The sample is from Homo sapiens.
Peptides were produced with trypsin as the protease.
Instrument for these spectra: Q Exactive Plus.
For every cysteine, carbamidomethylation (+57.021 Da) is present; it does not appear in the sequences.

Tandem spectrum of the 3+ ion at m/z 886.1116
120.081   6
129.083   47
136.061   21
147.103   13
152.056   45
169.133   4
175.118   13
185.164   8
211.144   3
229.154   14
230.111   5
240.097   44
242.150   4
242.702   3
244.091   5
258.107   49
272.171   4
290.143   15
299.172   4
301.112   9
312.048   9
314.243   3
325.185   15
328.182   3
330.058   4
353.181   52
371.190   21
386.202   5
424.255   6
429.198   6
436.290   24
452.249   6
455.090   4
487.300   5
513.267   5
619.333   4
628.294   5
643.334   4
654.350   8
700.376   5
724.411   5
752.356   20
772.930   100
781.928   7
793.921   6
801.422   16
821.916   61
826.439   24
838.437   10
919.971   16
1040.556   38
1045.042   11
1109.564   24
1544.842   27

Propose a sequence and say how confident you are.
{"EQLVDQGIMPPLKS[Phospho]PAAFHEQIK": "secure, 99%"}

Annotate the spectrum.
120.081 imm(F), 211.144 internal PL, 230.111 a2, 240.097 b2-H2O, 242.150 internal QL, 244.091 internal DQ, 258.107 b2, 299.172 internal QGI, 301.112 internal DQG, 328.182 internal LVD, 353.181 b3-H2O, 371.190 b3, 436.290 internal PPLK, 452.249 b4-H2O, 619.333 y11-H3PO4^2+, 654.350 y5, 752.356 b7-H2O, 772.930 y14-H3PO4^2+, 801.422 y6, 821.916 y14^2+, 1040.556 y9, 1045.042 y19-H3PO4^2+, 1109.564 y10-H3PO4, 1544.842 y14-H3PO4

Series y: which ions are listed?
y5, y6, y9 and y14.